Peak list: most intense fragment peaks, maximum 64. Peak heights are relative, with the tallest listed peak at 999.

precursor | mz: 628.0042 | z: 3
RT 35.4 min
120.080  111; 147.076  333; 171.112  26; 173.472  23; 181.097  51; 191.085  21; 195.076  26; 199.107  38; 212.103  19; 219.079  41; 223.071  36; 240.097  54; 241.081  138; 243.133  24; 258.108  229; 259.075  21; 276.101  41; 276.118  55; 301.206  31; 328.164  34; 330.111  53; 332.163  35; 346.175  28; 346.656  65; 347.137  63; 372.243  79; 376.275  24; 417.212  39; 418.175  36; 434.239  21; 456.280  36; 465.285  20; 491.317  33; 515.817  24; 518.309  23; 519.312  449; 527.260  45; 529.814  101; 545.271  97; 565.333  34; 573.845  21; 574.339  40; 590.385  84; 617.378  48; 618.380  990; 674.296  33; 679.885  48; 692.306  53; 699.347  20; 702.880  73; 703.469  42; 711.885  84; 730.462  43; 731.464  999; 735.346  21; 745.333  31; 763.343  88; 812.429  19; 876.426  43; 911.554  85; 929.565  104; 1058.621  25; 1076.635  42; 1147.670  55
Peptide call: (tmt)-AAFVLPTFAQM(ox)ALEQ
Chance of being right: 99%
Calculated mass: 1880.9909 Da | Mass error: -0.1 ppm | Intensity explained: 76% | Bond coverage: 10 of 14 | Source protein: Spermidine synthase-like protein (CTHT_0062570, G0SE62) | Location: 282-296 | Observed mass: 1880.991 Da | Order not shown by the fragments: P6-T7, Q10-L13
Annotation:
120.080  111 immonium F; 147.076  333 y1; 171.112  26 int(PT-28); 173.472  23 unassigned; 181.097  51 int(PT-18); 191.085  21 int(M(ox)A-28); 195.076  26 unassigned; 199.107  38 int(PT); 212.103  19 unassigned; 219.079  41 int(M(ox)A); 223.071  36 unassigned; 240.097  54 unassigned; 241.081  138 unassigned; 243.133  24 int(LE); 258.108  229 y2-18; 259.075  21 unassigned; 276.101  41 int(QM(ox)); 276.118  55 y2; 301.206  31 b1; 328.164  34 int(PTF-18); 330.111  53 unassigned; 332.163  35 int(M(ox)AL); 346.175  28 int(PTF); 346.656  65 unassigned; 347.137  63 int(AQM(ox)); 372.243  79 b2; 376.275  24 unassigned; 417.212  39 int(PTFA); 418.175  36 int(AQM(ox)A); 434.239  21 unassigned; 456.280  36 unassigned; 465.285  20 unassigned; 491.317  33 a3; 515.817  24 unassigned; 518.309  23 unassigned; 519.312  449 b3; 527.260  45 unassigned; 529.814  101 unassigned; 545.271  97 int(PTFAQ); 565.333  34 unassigned; 573.845  21 unassigned; 574.339  40 unassigned; 590.385  84 a4; 617.378  48 unassigned; 618.380  990 b4; 674.296  33 unassigned; 679.885  48 unassigned; 692.306  53 int(PTFAQM(ox)); 699.347  20 unassigned; 702.880  73 unassigned; 703.469  42 a5; 711.885  84 unassigned; 730.462  43 unassigned; 731.464  999 b5; 735.346  21 unassigned; 745.333  31 unassigned; 763.343  88 unassigned; 812.429  19 unassigned; 876.426  43 unassigned; 911.554  85 b7-18; 929.565  104 b7; 1058.621  25 b8-18; 1076.635  42 b8; 1147.670  55 b9

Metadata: This one is from Thermochaetoides thermophila. Recorded for this sample: strain: CGMCC 3.17990; material: mycelium; medium: CCM medium; time: 3 days growth; temperature: 30, 50 and 55 °C mixed in one TMT set; fraction: 1. Proteolytic enzyme: trypsin. Mass spectrometer: Q Exactive Plus. Fragmentation method: HCD.